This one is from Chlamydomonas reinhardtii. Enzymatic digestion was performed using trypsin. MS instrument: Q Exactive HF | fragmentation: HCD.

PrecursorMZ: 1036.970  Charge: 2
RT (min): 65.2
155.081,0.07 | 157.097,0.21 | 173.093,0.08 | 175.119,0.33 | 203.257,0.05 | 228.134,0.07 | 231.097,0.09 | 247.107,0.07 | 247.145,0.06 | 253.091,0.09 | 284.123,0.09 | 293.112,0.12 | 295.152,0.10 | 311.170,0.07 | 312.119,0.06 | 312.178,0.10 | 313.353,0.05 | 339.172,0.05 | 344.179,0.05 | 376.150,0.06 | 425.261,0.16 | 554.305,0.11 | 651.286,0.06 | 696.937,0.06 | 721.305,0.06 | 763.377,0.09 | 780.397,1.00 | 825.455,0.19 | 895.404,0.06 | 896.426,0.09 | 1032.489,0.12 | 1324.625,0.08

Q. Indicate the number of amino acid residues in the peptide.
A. It contains 17 residues.

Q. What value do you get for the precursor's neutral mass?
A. A neutral mass of 2071.925 Da follows from (m/z − 1.00728) × 2.

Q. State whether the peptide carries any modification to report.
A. No, nothing to report.

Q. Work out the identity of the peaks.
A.
175.119,y1 +R
312.178,y2 +H
425.261,y3 +L
554.305,y4 +E
780.397,y6 +PE
1032.489,y8 +HD
157.097,b2 +GV
228.134,b3 +A
295.152,y2-NH3
763.377,y6-NH3
311.170,b4-H2O
155.081,internal AT-H2O
173.093,internal AT
231.097,internal TE
253.091,internal HD
293.112,internal EY

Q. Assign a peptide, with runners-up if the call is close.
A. GVATEYEYQHDPEELHR
Assignment confidence: confident, 99%

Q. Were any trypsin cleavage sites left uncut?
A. No site was missed.

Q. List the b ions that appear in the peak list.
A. b2 and b3.